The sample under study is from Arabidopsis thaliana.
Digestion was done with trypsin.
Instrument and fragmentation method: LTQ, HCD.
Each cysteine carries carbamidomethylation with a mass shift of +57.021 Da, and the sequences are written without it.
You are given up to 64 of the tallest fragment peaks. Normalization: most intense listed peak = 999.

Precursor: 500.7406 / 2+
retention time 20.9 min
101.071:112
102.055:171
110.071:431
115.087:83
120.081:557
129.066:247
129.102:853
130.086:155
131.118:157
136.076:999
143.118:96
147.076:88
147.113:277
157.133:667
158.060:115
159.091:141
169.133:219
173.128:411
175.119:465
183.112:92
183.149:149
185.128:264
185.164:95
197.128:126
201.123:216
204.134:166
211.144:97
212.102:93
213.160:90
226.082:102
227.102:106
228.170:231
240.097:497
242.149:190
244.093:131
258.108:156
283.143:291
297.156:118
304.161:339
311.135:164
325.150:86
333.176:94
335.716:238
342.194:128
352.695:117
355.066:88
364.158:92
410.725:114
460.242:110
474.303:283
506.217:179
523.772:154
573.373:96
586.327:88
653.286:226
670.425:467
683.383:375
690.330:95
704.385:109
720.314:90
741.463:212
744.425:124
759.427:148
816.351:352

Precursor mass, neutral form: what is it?
The m/z less the proton mass (1.00728), all multiplied by 2, is 999.467 Da.

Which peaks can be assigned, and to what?
imm. E = 102.06, imm. F = 120.08, imm. Y = 136.08, a2 = 157.13, y1 = 175.12, b2 = 185.13, y2 = 304.16, y4 = 506.22, y5 = 653.29, y6 = 816.35

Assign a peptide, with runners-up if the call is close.
AIYFSDER
How sure: strong
Next best: none in contention